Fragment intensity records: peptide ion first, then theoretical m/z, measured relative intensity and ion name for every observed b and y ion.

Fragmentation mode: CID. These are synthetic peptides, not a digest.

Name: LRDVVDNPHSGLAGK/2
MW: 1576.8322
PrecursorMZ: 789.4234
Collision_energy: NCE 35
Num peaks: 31
270.192 2 b2
275.171 3 y3
385.219 5 b3
388.255 2 y4
445.277 6 y5
484.288 2 b4
523.773 4 b9++
532.309 13 y6
567.289 5 b10++
583.356 7 b5
595.799 12 b11++
652.341 26 b12++
669.368 20 y7
687.860 29 b13++
698.383 100 b6
716.371 21 b14++
732.881 2 y14++
766.421 22 y8
812.426 27 b7
880.464 44 y9
909.479 3 b8
995.490 5 y10
1046.538 18 b9
1094.559 2 y11
1133.570 6 b10
1190.591 3 b11
1193.627 3 y12
1303.675 5 b12
1308.654 4 y13
1374.712 3 b13
1431.734 1 b14

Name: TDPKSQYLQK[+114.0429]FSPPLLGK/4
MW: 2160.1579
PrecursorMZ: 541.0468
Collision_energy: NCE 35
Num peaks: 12
217.082 6 b2
312.708 2 y6++
467.237 1 b8++
484.249 2 b11+++
513.260 2 b12+++
527.355 2 y5
615.656 1 b15+++
624.408 3 y6
649.035 100 y16+++
672.358 1 b17+++
687.377 2 y17+++
711.440 2 y7

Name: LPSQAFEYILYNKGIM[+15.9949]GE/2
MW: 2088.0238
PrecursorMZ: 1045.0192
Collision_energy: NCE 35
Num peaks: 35
352.117 11 y3
426.235 5 b4
465.201 2 y4
497.272 9 b5
522.223 8 y5
644.340 12 b6
650.318 21 y6
723.353 16 y12++
764.361 58 y7
773.383 17 b7
784.411 15 b13++
796.887 8 y13++
812.922 5 b14++
832.405 4 y14++
869.464 12 b15++
896.435 10 y15++
927.424 100 y8
936.446 46 b8
939.951 10 y16++
942.982 11 b16++
971.493 8 b17++
988.477 23 y17++
1049.530 33 b9
1153.592 45 y10
1162.614 41 b10
1316.656 38 y11
1325.678 33 b11
1439.721 11 b12
1445.698 25 y12
1567.816 13 b13
1592.766 23 y13
1624.837 6 b14
1663.804 14 y14
1737.921 30 b15
1878.894 6 y16

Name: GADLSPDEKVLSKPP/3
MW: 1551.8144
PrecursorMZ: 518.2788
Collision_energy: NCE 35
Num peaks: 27
213.123 9 y2
214.629 2 y4++
244.093 9 b3
341.218 7 y3
357.177 13 b4
384.753 9 y7++
428.250 27 y4
444.209 46 b5
449.274 13 y8++
457.217 4 b9++
506.751 43 b10++
541.334 24 y5
555.314 46 y10++
563.293 26 b11++
598.830 55 y11++
606.809 13 b12++
640.403 4 y6
655.372 34 y12++
656.289 11 b7
670.856 6 b13++
712.885 100 y13++
719.383 32 b14++
748.404 1 y14++
785.331 2 b8
897.540 1 y8
913.426 4 b9
1012.567 4 y9

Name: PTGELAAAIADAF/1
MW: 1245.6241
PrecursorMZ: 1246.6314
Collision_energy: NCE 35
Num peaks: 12
385.172 4 b4
498.256 8 b5
569.293 16 b6
640.330 25 b7
678.346 2 y7
711.367 60 b8
749.383 3 y8
824.451 66 b9
862.467 2 y9
895.488 45 b10
1010.515 73 b11
1081.552 100 b12